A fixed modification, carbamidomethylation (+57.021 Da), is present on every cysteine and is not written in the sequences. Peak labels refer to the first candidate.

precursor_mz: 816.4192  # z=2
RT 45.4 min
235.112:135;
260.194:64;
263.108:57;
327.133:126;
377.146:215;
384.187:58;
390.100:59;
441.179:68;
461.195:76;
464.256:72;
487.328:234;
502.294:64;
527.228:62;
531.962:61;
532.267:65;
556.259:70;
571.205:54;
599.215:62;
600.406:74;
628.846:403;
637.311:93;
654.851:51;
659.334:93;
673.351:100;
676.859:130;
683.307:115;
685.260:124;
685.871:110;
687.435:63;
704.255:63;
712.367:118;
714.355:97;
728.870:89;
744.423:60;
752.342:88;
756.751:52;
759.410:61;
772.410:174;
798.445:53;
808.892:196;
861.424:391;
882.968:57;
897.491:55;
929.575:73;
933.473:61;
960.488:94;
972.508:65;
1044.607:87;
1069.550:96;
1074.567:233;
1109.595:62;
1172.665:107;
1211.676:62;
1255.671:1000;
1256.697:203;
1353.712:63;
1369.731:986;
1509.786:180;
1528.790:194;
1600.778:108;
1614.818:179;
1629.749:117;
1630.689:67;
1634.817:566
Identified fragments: y2 (260.194); y4 (487.328); y5 (600.406); y6 (687.435); y8 (929.575); y9 (1044.607); y11 (1255.671); y12 (1369.731); b3 (377.146); y12-NH3++ (676.859); b5-NH3 (571.205); b6-H2O (685.260); a2 (235.112)
Suggested sequence: DFNPNDIESIQVLK (99%)
Monoisotopic mass: 1630.8203 Da | Error: +2.2 ppm | Cleavages seen: 8 of 13 | Protein's organism: Flavobacterium johnsoniae | Observed mass: 1630.824 Da
Probable co-eluting peptide: ASSSQVLVFSYIGM[+15.9949]K/2 at m/z 816.92, with b5 (461.195); y4 (464.256); b7 (673.351); y8 (960.488)

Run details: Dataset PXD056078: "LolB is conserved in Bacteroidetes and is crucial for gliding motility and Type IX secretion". This one is from Flavobacterium johnsoniae. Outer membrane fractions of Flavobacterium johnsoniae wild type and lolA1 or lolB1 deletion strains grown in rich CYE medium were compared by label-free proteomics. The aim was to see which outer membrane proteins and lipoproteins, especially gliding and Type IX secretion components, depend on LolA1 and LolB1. Proteins were subjected to digestion with trypsin. Source instrument: timsTOF Pro.